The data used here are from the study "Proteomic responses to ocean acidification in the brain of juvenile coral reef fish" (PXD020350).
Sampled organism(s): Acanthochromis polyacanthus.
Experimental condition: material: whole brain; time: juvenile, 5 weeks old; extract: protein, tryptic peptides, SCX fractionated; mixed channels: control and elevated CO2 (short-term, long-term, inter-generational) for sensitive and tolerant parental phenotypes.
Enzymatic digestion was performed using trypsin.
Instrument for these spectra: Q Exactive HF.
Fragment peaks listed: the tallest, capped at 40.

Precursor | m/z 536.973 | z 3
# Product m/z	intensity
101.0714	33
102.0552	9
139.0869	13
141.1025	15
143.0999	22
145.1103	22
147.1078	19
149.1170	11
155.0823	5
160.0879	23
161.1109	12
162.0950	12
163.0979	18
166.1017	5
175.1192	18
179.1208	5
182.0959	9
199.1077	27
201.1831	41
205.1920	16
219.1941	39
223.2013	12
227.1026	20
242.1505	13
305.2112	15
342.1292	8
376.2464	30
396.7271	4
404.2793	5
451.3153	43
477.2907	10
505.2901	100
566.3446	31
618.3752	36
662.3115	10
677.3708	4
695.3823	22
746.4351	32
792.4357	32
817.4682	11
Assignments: y_1 +K[iTRAQ8plex] 451.32; y_2 +D 566.34; y_3 +E 695.38; y_4 +P 792.44; y_4^2 396.73; b_1 +[iTRAQ8plex]-A 376.25; b_2 +E 505.29; b_3 +I 618.38; b_4 +Q 746.44; b_5 +A 817.47; y_3-H2O 677.37; a_2 477.29; int(PE-CO) 199.11; int(PE) 227.10; int(IQ) 242.15; int(PED) 342.13; imm. Q 101.07; imm. E 102.06; intact tag 305.21
Peptide matches:
* [iTRAQ8plex]-AEIQAPEDK[iTRAQ8plex] (confidence 99%)
Modifications: an iTRAQ 8-plex tag on the N-terminus and an iTRAQ 8-plex tag on K9
Formula: C56[13C]14H117N17[15N]2O23
Theoretical neutral mass: 1607.8980 Da
Explained intensity: 59%
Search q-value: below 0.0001
Neutral mass: 1607.897 Da
Residues the ladder does not order: none